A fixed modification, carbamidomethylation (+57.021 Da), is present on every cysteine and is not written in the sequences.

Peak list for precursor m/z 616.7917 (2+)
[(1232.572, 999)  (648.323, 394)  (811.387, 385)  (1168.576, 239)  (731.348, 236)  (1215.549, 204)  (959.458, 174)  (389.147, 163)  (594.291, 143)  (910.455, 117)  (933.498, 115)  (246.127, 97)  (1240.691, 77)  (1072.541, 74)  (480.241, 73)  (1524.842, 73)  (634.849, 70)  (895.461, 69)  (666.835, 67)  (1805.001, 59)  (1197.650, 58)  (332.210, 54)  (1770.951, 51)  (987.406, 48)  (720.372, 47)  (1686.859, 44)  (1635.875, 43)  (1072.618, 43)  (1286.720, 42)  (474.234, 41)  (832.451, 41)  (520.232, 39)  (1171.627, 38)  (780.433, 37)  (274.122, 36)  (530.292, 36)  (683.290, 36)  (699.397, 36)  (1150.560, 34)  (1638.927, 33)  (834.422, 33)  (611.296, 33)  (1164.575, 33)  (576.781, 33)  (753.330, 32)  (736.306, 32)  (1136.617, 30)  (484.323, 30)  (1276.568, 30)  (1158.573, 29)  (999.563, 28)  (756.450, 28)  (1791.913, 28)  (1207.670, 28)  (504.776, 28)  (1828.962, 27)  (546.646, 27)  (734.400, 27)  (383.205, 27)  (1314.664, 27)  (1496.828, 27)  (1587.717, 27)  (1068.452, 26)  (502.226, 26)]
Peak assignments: y4+ at 480.241; y5+ +N at 594.291; y6+ +H at 731.348; y8+ +DI at 959.458; y9+ +L at 1072.541; b2+ +CL at 274.122; b3+ +D at 389.147; b4+ +I at 502.226; b6+ +HN at 753.330; b8+ +M[Oxidation]S at 987.406; y5-CH4SO+ at 530.292; y7-CH4SO+ at 780.433; y8-CH4SO+ at 895.461; b6-NH3+ at 736.306; b9-H2O+ at 1068.452; a2+ at 246.127; a4+ at 474.234; precursor+ at 1232.572
Rank 1: CLDIHNM[Oxidation]SVK [secure]
Chemical formula: C50H85N15O17S2; Monoisotopic mass: 1231.5689 Da; Precursor mass error: -0.1 ppm; Cleavages seen: 7 of 9; Peptide ends: one end was not made by the enzyme

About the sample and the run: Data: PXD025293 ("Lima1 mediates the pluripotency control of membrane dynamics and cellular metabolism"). Source organism: Mus musculus. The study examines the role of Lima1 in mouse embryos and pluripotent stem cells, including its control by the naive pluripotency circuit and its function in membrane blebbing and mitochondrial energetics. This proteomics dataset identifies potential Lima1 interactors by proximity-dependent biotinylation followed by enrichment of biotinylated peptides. Sample conditions: treatment: proximity-dependent biotinylation of Lima1 interactors; extract: anti-biotin antibody enrichment of biotinylated peptides. The protease here was trypsin. Acquired on timsTOF Pro. Processing: isotope clusters collapsed and converted to charge 1; other peaks left as measured.